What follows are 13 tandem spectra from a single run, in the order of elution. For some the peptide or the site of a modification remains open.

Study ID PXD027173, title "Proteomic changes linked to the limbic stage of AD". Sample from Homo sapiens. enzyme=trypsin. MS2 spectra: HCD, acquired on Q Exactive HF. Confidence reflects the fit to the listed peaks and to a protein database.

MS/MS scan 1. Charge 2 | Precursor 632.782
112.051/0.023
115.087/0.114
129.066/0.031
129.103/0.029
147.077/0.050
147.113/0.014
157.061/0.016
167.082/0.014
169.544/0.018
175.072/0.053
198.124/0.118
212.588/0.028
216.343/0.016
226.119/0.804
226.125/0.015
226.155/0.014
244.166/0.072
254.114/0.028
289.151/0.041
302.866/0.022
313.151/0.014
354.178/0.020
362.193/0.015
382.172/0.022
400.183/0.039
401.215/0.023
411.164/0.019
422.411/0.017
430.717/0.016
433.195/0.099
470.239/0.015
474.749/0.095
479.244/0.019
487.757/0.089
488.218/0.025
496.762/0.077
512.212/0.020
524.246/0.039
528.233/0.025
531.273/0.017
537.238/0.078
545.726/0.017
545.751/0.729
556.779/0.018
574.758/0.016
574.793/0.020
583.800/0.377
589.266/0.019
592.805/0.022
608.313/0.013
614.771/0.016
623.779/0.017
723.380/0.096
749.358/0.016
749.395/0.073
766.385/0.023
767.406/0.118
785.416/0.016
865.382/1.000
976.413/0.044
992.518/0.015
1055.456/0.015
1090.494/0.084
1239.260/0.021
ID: SSPQPQQTS(+79.97)PK
Estimated confidence: 0.98
Next best: none
PTMs: phosphorylation on S9
Backbone bonds with an ion: 7 of 10
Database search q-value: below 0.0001
From protein: Protein piccolo (PCLO, Q9Y6V0)
Protein's organism: Homo sapiens
Measured neutral mass: 1263.549 Da
Order not shown by the fragments: P3-Q4, P5-Q7
Labelled peaks: y7 (865.382) | int. PQ (226.119) | y9 2+ (545.751) | precursor-H3PO4 2+ (583.800) | int. PQ-CO (198.124) | y7-H3PO4 (767.406) | y7 2+ (433.195) | y9 (1090.494) | y9-NH3 2+ (537.238) | y9-H3PO4 2+ (496.762) | y2 (244.166) | b2 (175.072) | a2 (147.077) | y8-NH3 (976.413) | b4 (400.183) | y1-H2O (129.103) | b3-H2O (254.114) | y8-H2O 2+ (488.218) | b4-H2O (382.172) | int. QPQ (354.178) | y4 (512.212) | y3 (411.164) | y10 2+ (589.266) | precursor-H2O 2+ (623.779) | b2-H2O (157.061) | y9-H3PO4 (992.518) | int. SPQ (313.151) | y2-H2O (226.155) | y1 (147.113)

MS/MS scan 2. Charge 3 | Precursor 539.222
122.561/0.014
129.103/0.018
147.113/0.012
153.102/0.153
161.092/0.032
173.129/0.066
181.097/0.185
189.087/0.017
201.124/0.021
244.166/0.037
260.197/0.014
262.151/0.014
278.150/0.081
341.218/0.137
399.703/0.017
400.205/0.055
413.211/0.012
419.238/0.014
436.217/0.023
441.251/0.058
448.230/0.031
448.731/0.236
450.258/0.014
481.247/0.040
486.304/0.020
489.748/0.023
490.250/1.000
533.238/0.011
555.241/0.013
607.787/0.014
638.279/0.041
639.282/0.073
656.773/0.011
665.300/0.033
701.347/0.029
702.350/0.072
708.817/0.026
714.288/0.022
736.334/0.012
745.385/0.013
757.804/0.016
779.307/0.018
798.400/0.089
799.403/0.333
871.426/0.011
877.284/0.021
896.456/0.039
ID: TSDDEVGS(+79.97)PKEESR
Estimated confidence: 0.90
Next best: none
PTMs: phosphorylation on S8
Backbone bonds with an ion: 5 of 13
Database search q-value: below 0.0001
From protein: Aftiphilin (AFTPH, Q6ULP2)
Protein's organism: Homo sapiens
Measured neutral mass: 1614.644 Da
Order not shown by the fragments: D4-S8, P9-E12, S13-R14
Labelled peaks: y12-H3PO4 2+ (665.300) | a2 (161.092) | y13-H3PO4 2+ (708.817) | y8-H3PO4 2+ (436.217) | y12 2+ (714.288) | b2 (189.087) | y13 2+ (757.804) | y2 (262.151) | y11-H3PO4 2+ (607.787) | y6 (745.385) | y11 2+ (656.773) | y8-H3PO4 (871.426)

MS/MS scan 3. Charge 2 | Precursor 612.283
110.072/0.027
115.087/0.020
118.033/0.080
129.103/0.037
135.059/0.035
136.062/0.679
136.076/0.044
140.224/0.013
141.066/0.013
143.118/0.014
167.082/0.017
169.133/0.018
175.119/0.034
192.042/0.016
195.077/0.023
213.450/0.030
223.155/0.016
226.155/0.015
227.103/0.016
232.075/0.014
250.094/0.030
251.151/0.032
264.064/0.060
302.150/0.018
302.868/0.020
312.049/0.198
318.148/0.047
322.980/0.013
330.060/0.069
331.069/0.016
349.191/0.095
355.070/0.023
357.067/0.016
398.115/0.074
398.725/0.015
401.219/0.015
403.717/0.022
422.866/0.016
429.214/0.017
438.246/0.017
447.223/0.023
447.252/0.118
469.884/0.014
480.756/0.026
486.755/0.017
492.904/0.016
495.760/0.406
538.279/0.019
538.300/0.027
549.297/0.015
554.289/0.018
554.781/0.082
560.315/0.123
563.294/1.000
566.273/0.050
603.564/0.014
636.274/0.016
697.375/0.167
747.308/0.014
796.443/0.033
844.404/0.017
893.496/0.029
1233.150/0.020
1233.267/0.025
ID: YS(+79.97)PVHGSQLR
Estimated confidence: 0.99
Next best: none
PTMs: phosphorylation on S2
Backbone bonds with an ion: 5 of 9
From protein: Ankyrin repeat and LEM domain-containing protein 2 (ANKLE2, Q86XL3)
Protein's organism: Homo sapiens
Measured neutral mass: 1222.551 Da
Order not shown by the fragments: Y1-S2, G6-L9
Labelled peaks: precursor-H3PO4 2+ (563.294) | y6 (697.375) | y5 (560.315) | y8 2+ (447.252) | y6 2+ (349.191) | b5-H3PO4 (566.273) | Y immonium (136.076) | y1 (175.119) | y7 (796.443) | y8 (893.496) | H immonium (110.072) | b4-H3PO4 (429.214) | y8-H2O 2+ (438.246) | b2 (331.069) | y7 2+ (398.725)

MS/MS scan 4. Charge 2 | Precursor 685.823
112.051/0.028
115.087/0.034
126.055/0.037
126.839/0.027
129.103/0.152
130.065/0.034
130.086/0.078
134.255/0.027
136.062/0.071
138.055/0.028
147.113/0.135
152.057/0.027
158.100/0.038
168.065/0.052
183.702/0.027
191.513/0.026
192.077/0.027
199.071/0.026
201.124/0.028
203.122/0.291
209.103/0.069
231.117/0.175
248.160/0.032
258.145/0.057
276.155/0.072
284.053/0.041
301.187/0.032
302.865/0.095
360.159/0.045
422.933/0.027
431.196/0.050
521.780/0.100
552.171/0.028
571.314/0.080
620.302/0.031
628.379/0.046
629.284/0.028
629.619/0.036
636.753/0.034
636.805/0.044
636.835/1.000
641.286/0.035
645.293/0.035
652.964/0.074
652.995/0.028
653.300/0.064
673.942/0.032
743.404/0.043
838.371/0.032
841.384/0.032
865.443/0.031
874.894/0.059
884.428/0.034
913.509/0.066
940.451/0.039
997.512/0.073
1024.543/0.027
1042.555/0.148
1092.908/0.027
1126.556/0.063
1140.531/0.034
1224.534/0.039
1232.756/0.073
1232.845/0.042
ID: MVEAVDRT(+79.97)IEK
Estimated confidence: 0.99
Next best: none
PTMs: phosphorylation on T8
Backbone bonds with an ion: 8 of 10
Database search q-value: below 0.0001
From protein: Protein ZNF365 (ZNF365, Q70YC5)
Protein's organism: Homo sapiens
Measured neutral mass: 1369.631 Da
Order not shown by the fragments: R7-I9
Labelled peaks: precursor-H3PO4 2+ (636.835) | a2 (203.122) | b2 (231.117) | y1-H2O (129.103) | y9-H3PO4 (1042.555) | y1 (147.113) | y9-H3PO4 2+ (521.780) | y10-H3PO4 2+ (571.314) | y1-NH3 (130.086) | b9-H3PO4 (997.512) | y2 (276.155) | y8-H3PO4 (913.509) | b10-H3PO4 (1126.556) | y2-H2O (258.145) | b4 (431.196) | y5-H3PO4 (628.379) | b3 (360.159) | y6-H3PO4 (743.404) | b10 (1224.534) | y7 (940.451) | b6 (645.293) | y9 (1140.531) | b8-H3PO4 (884.428) | y6 (841.384) | y10 2+ (620.302)

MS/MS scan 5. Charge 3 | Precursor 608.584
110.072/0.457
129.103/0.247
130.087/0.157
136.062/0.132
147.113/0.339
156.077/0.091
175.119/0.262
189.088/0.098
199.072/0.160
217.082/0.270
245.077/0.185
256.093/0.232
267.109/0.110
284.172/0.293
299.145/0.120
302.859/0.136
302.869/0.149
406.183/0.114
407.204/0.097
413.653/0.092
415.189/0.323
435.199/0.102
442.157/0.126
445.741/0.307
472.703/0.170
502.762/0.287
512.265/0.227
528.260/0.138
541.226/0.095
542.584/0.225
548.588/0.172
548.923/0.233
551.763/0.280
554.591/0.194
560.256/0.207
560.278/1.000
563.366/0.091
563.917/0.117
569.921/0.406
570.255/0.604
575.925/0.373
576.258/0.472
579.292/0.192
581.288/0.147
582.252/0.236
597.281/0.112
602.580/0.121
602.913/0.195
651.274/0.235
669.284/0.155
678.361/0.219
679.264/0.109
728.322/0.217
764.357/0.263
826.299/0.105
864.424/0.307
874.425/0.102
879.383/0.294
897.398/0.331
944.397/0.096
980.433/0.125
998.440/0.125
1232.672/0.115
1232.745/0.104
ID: ESVHESIDTMS(+79.97)PM(+15.99)HK
Estimated confidence: 0.50
Next best: ESVHESIDTM(+15.99)S(+79.97)PMHK [0.45]
From protein: Microtubule-associated protein 2 (MAP2, P11137)
Protein's organism: Homo sapiens
Measured neutral mass: 1822.730 Da
Labelled peaks, assuming the first: precursor-H3PO4 3+ M+1 (576.258) | H immonium (110.072) | precursor-H3PO4 3+ (575.925) | y1 (147.113) | b8 (897.398) | y7-H3PO4 2+ (415.189) | b8-H2O (879.383) | y2 (284.172) | b2 (217.082) | b7-H2O (764.357) | y1-H2O (129.103) | b5 (582.252) | b6-H2O (651.274) | y6-H3PO4 (728.322) | precursor-NH3 3+ (602.913) | y8-H3PO4 2+ (472.703) | b2-H2O (199.072) | y1-NH3 (130.087) | b6 (669.284) | y4 (528.260) | b9 (998.440) | b9-H2O (980.433) | precursor-H2O 3+ (602.580) | y5-H3PO4 2+ (299.145) | y5-H3PO4 (597.281) | int. HE (267.109) | y6 (826.299) | b4-H2O (435.199) | a2 (189.088) | y8-H3PO4 (944.397) | y6 2+ (413.653)

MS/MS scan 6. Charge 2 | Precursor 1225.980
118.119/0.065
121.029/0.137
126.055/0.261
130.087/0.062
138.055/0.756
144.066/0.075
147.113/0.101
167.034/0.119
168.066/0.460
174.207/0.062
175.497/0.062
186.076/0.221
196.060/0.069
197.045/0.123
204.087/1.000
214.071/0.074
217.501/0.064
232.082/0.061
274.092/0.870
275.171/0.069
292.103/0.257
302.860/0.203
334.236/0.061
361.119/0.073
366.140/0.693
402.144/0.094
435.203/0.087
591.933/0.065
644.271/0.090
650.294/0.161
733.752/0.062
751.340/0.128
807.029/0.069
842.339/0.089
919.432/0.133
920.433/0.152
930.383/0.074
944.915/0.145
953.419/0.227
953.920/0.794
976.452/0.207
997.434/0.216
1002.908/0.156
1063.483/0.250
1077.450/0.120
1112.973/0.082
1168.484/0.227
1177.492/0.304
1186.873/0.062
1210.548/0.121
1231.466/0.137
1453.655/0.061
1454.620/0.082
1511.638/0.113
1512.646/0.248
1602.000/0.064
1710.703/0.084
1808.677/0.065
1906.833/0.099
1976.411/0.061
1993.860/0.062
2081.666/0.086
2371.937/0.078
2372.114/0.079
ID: EAC(+57.02)SPVS(+79.97)EGDEFSGPATNTC(+57.02)GAK
Estimated confidence: 0.95
Next best: none
PTMs: carbamidomethylation on C3, phosphorylation on S7 and carbamidomethylation on C20
Backbone bonds with an ion: 13 of 22
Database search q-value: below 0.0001
From protein: Solute carrier family 7 member 14 (SLC7A14, Q8TBB6)
Protein's organism: Homo sapiens
Measured neutral mass: 2449.945 Da
Order not shown by the fragments: E1-C3, S4-V6, S7-E8, D10-E11, P15-A16, N18-T19, G21-A22
Labelled peaks: y11 (1063.483) | y19-H3PO4 2+ (953.419) | y10 (976.452) | y6 (650.294) | y9 M+1 (920.433) | y9 (919.432) | y7 (751.340) | y12 (1210.548) | y15 (1511.638) | y1 (147.113) | b6 (644.271) | b8-H3PO4 (842.339) | y4 (435.203) | y14 (1454.620) | b3 (361.119) | y3 (275.171) | y1-NH3 (130.087)

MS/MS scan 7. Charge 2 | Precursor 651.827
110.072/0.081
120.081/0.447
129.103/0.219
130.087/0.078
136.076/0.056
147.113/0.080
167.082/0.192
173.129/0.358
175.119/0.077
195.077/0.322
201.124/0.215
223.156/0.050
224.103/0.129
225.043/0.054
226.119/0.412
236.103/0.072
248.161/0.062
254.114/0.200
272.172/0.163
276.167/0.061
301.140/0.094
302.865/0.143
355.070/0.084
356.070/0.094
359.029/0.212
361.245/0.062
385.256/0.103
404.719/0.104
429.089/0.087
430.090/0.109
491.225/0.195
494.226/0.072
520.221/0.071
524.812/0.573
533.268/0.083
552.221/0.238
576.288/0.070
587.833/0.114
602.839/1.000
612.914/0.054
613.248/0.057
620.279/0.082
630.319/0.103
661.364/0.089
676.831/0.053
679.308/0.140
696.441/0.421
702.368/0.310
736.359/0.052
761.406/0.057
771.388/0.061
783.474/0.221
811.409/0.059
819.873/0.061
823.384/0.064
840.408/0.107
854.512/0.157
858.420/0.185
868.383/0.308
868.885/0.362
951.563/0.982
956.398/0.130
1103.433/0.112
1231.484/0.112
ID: SS(+79.97)PPASPTIIPR
Estimated confidence: 0.70
Next best: S(+79.97)SPPASPTIIPR [0.25]
From protein: Mitogen-activated protein kinase kinase kinase 9 (MAP3K9, P80192)
Protein's organism: Homo sapiens
Measured neutral mass: 1301.639 Da
Labelled peaks, assuming the first: precursor-H3PO4 2+ (602.839) | y9 (951.563) | y10 2+ (524.812) | y6 (696.441) | y7 (783.474) | b3-H3PO4 (254.114) | y2 (272.172) | y8 (854.512) | y3 (385.256) | y1 (175.119)

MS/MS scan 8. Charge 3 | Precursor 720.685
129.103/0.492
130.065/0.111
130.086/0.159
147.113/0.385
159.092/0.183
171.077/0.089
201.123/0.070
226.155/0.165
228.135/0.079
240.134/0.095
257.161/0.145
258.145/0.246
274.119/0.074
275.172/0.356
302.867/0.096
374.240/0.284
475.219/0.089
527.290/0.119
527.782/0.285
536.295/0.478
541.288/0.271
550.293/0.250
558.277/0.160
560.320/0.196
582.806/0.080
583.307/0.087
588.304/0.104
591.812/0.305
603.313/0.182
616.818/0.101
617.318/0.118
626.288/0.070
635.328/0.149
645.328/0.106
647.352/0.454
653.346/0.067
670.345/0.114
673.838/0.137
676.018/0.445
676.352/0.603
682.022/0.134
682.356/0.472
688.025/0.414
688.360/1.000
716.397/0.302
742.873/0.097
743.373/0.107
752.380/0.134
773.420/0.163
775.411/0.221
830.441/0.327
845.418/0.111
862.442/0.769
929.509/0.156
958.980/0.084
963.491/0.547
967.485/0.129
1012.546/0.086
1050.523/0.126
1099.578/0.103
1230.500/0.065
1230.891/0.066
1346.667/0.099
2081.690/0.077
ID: KPTEFIGGVT(+79.97)STSQSWVQK
Estimated confidence: 0.98
Next best: none
PTMs: phosphorylation on T10
Backbone bonds with an ion: 15 of 18
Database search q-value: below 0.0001
From protein: Band 4.1-like protein 3 (EPB41L3, Q9Y2J2)
Protein's organism: Homo sapiens
Measured neutral mass: 2159.033 Da
Order not shown by the fragments: K1-P2, T3-F5
Labelled peaks: precursor-H3PO4 3+ M+1 (688.360) | y7 (862.442) | y8 (963.491) | y1-H2O (129.103) | y5 (647.352) | precursor-H3PO4 3+ (688.025) | y1 (147.113) | y2 (275.172) | b8 (830.441) | b6 (716.397) | y3 (374.240) | b11-H3PO4 2+ (550.293) | y2-NH3 (258.145) | y6 (775.411) | y4 (560.320) | W immonium (159.092) | b5 (603.313) | b2 (226.155) | b7 (773.420) | y1-NH3 (130.086) | b9 (929.509) | y2-H2O (257.161) | y13-H3PO4 2+ (673.838) | y18-H3PO4 2+ (967.485) | y9 (1050.523) | y11-H3PO4 2+ M+1 (617.318) | y7-NH3 (845.418) | y12-H3PO4 2+ (645.328) | int. PTEFI (588.304) | b11-H3PO4 (1099.578) | y11-H3PO4 2+ (616.818) | y13-H3PO4 (1346.667) | int. PTEF (475.219) | b10-H3PO4 (1012.546) | int. VQ (228.135) | int. SW (274.119)

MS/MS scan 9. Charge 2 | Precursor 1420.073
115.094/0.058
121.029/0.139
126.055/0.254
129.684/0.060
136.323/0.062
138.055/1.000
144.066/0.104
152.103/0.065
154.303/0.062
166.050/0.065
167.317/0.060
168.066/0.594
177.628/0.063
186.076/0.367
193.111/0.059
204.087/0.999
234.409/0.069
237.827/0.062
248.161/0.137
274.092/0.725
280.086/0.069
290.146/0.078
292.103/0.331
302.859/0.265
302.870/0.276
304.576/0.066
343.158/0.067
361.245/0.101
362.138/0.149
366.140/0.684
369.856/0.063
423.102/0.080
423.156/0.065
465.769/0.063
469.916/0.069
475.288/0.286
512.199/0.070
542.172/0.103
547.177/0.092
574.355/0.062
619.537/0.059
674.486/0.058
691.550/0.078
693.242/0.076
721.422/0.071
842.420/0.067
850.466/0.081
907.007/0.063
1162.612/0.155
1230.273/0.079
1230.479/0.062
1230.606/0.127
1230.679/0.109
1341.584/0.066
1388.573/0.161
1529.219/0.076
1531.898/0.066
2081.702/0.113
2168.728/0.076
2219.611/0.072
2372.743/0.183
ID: DVM(+15.99)SDETNNEETES(+79.97)PSQEFVNITK
Estimated confidence: 0.80
Next best: DVM(+15.99)SDETNNEET(+79.97)ESPSQEFVNITK [0.05]
From protein: Microtubule-associated protein 1B (MAP1B, P46821)
Protein's organism: Homo sapiens
Measured neutral mass: 2838.131 Da
Labelled peaks, assuming the first: y4 (475.288) | y10 (1162.612) | b3 (362.138) | y2 (248.161) | y3 (361.245) | y7 (850.466) | b6 (693.242) | y6 (721.422) | y5 (574.355)

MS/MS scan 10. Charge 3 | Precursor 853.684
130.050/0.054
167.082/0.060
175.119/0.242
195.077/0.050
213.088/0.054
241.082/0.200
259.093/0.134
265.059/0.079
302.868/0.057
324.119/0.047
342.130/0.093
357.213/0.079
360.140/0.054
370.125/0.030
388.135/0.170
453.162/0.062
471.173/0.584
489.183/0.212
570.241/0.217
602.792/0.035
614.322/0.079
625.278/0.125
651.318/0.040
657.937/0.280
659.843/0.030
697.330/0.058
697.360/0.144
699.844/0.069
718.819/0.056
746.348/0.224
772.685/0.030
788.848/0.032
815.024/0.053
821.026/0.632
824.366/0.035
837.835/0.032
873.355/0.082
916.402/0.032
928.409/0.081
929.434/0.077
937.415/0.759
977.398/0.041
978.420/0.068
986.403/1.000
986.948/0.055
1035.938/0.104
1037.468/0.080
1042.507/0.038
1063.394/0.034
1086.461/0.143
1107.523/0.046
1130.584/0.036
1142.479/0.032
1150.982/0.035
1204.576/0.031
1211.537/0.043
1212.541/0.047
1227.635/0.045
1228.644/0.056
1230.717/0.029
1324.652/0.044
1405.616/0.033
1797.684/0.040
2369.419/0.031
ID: S(+79.97)EETVPEAAS(+79.97)PPPPQGQPYFDR
Estimated confidence: 0.70
Next best: SEET(+79.97)VPEAAS(+79.97)PPPPQGQPYFDR [0.15]
From protein: Beta-adducin (ADD2, P35612)
Protein's organism: Homo sapiens
Measured neutral mass: 2558.030 Da
Labelled peaks, assuming the first: precursor-H3PO4 3+ (821.026) | y1 (175.119) | b6-H3PO4 (625.278) | y12 2+ (699.844) | y5 (697.330) | y9 (1107.523) | y11 2+ (651.318) | y10 2+ (602.792) | b10-H3PO4 (1063.394) | y10 (1204.576)

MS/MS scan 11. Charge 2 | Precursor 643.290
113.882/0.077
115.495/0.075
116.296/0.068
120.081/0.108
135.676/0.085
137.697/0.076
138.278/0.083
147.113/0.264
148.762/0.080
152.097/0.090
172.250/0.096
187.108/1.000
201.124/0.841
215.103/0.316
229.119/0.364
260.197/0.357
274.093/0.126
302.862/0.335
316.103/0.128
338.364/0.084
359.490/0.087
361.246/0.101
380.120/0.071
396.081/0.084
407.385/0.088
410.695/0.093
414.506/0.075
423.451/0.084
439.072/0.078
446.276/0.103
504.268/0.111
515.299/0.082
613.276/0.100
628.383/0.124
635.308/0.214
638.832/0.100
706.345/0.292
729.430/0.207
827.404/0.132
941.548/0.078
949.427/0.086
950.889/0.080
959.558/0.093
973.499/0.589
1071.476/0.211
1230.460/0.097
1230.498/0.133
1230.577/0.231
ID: DVDETIS(+79.97)WIK
Estimated confidence: 0.99
Next best: none
PTMs: phosphorylation on S7
Backbone bonds with an ion: 6 of 9
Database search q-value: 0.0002
From protein: Spectrin alpha chain, non-erythrocytic 1 (SPTAN1, Q13813)
Protein's organism: Homo sapiens
Measured neutral mass: 1284.565 Da
Order not shown by the fragments: D1-V2, D3-E4, T5-I6
Labelled peaks: a2 (187.108) | y8-H3PO4 (973.499) | y2 (260.197) | b2 (215.103) | y1 (147.113) | y8 (1071.476) | y6-H3PO4 (729.430) | y6 (827.404) | y5-H3PO4 (628.383) | y3 (446.276) | y4 (613.276) | y4-H3PO4 (515.299)

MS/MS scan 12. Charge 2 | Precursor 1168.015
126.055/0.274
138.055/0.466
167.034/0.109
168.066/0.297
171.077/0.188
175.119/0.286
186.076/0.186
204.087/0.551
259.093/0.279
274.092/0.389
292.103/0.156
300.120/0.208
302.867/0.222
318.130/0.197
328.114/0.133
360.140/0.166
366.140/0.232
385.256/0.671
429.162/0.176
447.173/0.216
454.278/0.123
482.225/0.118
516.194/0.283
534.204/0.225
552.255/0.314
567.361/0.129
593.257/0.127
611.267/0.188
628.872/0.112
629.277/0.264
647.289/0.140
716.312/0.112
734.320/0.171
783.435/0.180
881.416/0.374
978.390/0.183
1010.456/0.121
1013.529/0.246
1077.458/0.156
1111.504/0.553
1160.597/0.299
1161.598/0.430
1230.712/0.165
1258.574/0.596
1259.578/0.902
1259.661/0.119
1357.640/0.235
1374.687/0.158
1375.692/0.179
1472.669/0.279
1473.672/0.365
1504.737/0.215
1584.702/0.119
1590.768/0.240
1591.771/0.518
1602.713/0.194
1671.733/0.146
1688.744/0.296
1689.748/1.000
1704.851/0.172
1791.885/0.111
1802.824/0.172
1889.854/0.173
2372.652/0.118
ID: STEESLSEDVFTESELS(+79.97)PIR
Estimated confidence: 0.99
Next best: none
PTMs: phosphorylation on S17
Backbone bonds with an ion: 14 of 19
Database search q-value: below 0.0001
From protein: Oxidation resistance protein 1 (OXR1, Q8N573)
Protein's organism: Homo sapiens
Measured neutral mass: 2334.015 Da
Order not shown by the fragments: S1-E3, S14-L16, P18-I19
Labelled peaks: y10 M+1 (1259.578) | y3 (385.256) | y10 (1258.574) | y9 (1111.504) | y10-H3PO4 M+1 (1161.598) | y7 (881.416) | y12 M+1 (1473.672) | y4 (552.255) | y10-H3PO4 (1160.597) | y14 (1688.744) | y1 (175.119) | b5-H2O (516.194) | int. EE (259.093) | y12 (1472.669) | b6-H2O (629.277) | y9-H3PO4 (1013.529) | y14-H3PO4 (1590.768) | y11 (1357.640) | b5 (534.204) | b4 (447.173) | b3-H2O (300.120) | b3 (318.130) | b2-H2O (171.077) | b9 (978.390) | y7-H3PO4 (783.435) | y12-H3PO4 M+1 (1375.692) | b4-H2O (429.162) | b7 (734.320) | int. TEE (360.140) | y12-H3PO4 (1374.687) | b10 (1077.458) | b6 (647.289) | y5-H3PO4 (567.361) | y4-H3PO4 (454.278) | y8 (1010.456) | y11-H3PO4 (1259.661) | b7-H2O (716.312)

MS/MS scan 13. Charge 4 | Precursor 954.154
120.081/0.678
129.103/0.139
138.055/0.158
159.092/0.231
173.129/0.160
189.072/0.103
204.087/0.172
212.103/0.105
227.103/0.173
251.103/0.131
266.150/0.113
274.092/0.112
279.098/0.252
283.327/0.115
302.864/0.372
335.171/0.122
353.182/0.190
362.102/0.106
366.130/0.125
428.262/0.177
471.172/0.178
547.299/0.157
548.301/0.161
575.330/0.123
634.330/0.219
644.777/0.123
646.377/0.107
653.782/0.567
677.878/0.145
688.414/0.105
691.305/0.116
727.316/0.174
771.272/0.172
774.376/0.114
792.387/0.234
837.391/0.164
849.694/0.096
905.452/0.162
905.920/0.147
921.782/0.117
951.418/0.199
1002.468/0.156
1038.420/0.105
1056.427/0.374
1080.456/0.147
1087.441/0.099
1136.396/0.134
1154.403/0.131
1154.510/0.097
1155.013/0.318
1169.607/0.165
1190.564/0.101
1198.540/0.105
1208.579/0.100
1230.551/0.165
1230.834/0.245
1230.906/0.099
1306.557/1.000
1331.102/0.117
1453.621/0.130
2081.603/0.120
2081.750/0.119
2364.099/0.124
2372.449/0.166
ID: DYSPGDS(+79.97)PPGTPPASPPSSAWQTFPEEDSDSPQFR
Estimated confidence: 0.85
Next best: none
PTMs: phosphorylation on S7
Backbone bonds with an ion: 10 of 34
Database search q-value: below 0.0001
From protein: TBC1 domain family member 4 (TBC1D4, O60343)
Protein's organism: Homo sapiens
Measured neutral mass: 3812.587 Da
Order not shown by the fragments: D1-Y2, P4-T11, P12-S15, P16-T23, P25-E26, D28-D30, P32-R35
Labelled peaks: y11 (1306.557) | F immonium (120.081) | y11 2+ (653.782) | b11-H3PO4 (1056.427) | b2 (279.098) | W immonium (159.092) | y5 (634.330) | y8 (951.418) | int. PPGT (353.182) | int. PEED (471.172) | y12 2+ (727.316) | int. PE (227.103) | y4 (547.299) | y9 (1080.456) | b11-H2O (1136.396) | b11 (1154.403) | a2 (251.103) | y12 (1453.621) | b3 (366.130) | y11-H2O 2+ (644.777) | int. PPA (266.150) | y20 2+ (1154.510)